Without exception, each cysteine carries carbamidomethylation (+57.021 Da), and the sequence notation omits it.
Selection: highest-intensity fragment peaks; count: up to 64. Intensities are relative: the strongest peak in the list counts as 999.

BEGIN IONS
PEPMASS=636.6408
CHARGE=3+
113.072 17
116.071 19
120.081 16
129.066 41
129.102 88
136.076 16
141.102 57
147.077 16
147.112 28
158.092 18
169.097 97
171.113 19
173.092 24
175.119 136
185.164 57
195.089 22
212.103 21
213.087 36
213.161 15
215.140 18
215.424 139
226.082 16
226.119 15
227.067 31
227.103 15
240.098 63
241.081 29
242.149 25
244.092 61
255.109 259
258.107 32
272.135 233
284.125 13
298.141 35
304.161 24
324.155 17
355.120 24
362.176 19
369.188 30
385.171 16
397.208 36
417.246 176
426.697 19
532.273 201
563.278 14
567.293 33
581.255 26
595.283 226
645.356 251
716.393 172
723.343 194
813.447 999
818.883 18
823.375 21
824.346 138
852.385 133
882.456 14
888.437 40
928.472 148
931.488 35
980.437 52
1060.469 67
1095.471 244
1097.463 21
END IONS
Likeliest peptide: DRPPEQEQDPALDIER (0.99)
Chemical formula: C79H126N24O31 | Mass error: -0.8 ppm | Bond coverage: 13 of 15 | Observed mass: 1906.901 Da | Residues whose order the peaks leave open: D1-R2, P4-E5
Peak assignments:
y1+	175.119
y2+	304.161
y3+	417.246
y4+	532.273
y5+	645.356
y6+	716.393
y7+	813.447
y8+	928.472
b2+	272.135
b3+	369.188
b5+	595.283
b6+	723.343
b6++	362.176
b7+	852.385
b7++	426.697
b8+	980.437
b9+	1095.471
y1-NH3+	158.092
y15-NH3++	888.437
b2-NH3+	255.109
a5+	567.293
int. PA-CO	141.102
int. PA	169.097
int. DP	213.087
int. PE	227.103
int. EQ-H2O	240.098
int. QD	244.092
int. EQ	258.107
int. DPA	284.125
int. PPE	324.155
int. DPAL	397.208
int. PPEQE	581.255

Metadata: Source organism: Brachypodium distachyon. Sample conditions: material: leaf; health: healthy; extract: co-immunoprecipitation eluate, in-gel trypsin digest. Cleavage enzyme: trypsin. The data come from Q Exactive HF. Peaks come from MaxQuant's processed lists, in which most multiply charged fragments are given as 1+.